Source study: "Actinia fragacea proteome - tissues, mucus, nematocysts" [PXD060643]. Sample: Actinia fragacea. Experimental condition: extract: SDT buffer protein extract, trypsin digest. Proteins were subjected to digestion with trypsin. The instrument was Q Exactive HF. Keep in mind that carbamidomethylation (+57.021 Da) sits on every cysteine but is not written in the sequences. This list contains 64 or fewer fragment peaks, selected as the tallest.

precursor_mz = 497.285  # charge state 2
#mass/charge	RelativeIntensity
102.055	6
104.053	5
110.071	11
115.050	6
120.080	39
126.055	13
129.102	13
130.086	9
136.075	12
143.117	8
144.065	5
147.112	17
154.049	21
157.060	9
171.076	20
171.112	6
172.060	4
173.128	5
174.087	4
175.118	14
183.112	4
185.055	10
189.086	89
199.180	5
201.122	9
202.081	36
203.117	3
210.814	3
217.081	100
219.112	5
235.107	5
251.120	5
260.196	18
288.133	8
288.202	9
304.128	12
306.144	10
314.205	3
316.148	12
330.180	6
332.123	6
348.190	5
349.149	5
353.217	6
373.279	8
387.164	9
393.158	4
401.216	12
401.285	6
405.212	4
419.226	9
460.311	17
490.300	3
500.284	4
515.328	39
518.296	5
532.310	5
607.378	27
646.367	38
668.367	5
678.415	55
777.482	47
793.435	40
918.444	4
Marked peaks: 147.112 [y1] | 260.196 [y2] | 373.279 [y3] | 460.311 [y4] | 607.378 [y5] | 678.415 [y6] | 777.482 [y7] | 217.081 [b2] | 316.148 [b3] | 129.102 [y1-H2O] | 130.086 [y1-NH3] | 189.086 [a2] | 143.117 [VA-CO internal] | 171.112 [VA internal] | 173.128 [SL-CO internal] | 183.112 [SL-H2O internal] | 201.122 [SL internal] | 219.112 [AF internal] | 235.107 [FS internal] | 288.133 [AFS-H2O internal] | 306.144 [AFS internal] | 314.205 [SLL internal] | 330.180 [FSL-H2O internal] | 348.190 [FSL internal] | 405.212 [VAFS internal] | 419.226 [AFSL internal] | 102.055 [immonium E] | 120.080 [immonium F]
Best candidate: SEVAFSLLK
Reliability: secure, 99%
PTMs: none
Formula: C46H76N10O14
Theoretical neutral mass: 992.5542 Da
Matched intensity: 58%
Source protein: chitinase (LOC116307000, A0A6P8J0J2)
Protein positions: 333-341
Measured neutral mass: 992.555 Da
Termini: one end was not made by the enzyme